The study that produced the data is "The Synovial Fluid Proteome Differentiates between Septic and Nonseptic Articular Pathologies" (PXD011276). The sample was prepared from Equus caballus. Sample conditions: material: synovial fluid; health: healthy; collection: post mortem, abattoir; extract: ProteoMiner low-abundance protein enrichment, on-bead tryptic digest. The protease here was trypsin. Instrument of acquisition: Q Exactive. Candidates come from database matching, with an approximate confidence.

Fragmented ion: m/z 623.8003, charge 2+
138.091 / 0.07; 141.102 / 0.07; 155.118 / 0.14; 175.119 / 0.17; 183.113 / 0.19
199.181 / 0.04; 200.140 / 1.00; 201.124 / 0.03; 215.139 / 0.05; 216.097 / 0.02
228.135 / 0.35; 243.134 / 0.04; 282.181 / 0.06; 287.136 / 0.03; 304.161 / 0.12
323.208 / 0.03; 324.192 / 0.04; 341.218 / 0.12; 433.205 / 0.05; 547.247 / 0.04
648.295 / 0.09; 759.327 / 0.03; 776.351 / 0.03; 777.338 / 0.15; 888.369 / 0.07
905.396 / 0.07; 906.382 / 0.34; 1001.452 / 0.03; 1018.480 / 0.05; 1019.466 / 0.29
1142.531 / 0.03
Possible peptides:
- NLIEQ[Deamidated]TNEER (very high, 98%)
Monoisotopic mass: 1245.5837 Da
Precursor mass error: +1.9 ppm
Explained intensity: 80%
Protein match: Clusterin (CLU, Q29482)
Protein positions: 57-66
Protein's organism: Equus caballus
Residues whose order the peaks leave open: N1-L2
Peak annotations:
  175.119 y1+
  200.140 a2+
  215.139 int. IE-CO
  216.097 int. TN
  228.135 b2+
  243.134 int. IE
  287.136 y2-NH3+
  304.161 y2+
  323.208 b3-H2O+
  324.192 b3-NH3+
  341.218 b3+
  433.205 y3+
  547.247 y4+
  648.295 y5+
  759.327 y6-H2O+
  777.338 y6+
  888.369 y7-H2O+
  906.382 y7+
  1001.452 y8-H2O+
  1019.466 y8+